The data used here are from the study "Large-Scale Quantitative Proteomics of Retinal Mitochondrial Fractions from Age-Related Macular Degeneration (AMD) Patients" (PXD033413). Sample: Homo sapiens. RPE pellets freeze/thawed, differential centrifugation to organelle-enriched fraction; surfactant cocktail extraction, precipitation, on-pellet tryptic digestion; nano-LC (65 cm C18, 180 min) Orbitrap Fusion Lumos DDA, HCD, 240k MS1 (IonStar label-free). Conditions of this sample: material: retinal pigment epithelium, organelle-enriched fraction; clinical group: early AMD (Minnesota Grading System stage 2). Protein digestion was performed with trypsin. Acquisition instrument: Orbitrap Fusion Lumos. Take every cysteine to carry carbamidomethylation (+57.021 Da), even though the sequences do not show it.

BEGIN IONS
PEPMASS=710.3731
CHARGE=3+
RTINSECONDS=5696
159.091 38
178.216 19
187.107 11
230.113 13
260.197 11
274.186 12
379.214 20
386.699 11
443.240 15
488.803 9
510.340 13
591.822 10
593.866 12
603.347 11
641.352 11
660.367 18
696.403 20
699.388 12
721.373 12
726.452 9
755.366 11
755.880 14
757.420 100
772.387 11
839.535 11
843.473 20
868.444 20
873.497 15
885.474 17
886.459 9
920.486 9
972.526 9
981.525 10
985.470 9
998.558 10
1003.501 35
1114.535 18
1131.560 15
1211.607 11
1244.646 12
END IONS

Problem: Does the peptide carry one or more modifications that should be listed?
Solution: Nope.

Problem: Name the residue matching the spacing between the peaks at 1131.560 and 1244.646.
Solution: Spacing 113.086 -> leucine or isoleucine (L/I), residue mass 113.084.

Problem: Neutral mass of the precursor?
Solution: The value is 2128.097 Da, the product of (m/z − 1.00728) and 3.

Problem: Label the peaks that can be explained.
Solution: [(260.20, "y2"), (510.34, "y4"), (696.40, "y6"), (843.47, "y7"), (1003.50, "y8"), (1131.56, "y9"), (1244.65, "y10"), (772.39, "b6"), (386.70, "b6++"), (885.47, "b7"), (443.24, "b7++"), (998.56, "b8"), (1114.54, "y9-NH3"), (159.09, "Imm-W")]

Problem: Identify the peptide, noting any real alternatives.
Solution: {"WPTHHLLIQCFADHILK": 0.99}

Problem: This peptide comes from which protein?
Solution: Ferrochelatase, mitochondrial (FECH, P22830), residues 227 to 243.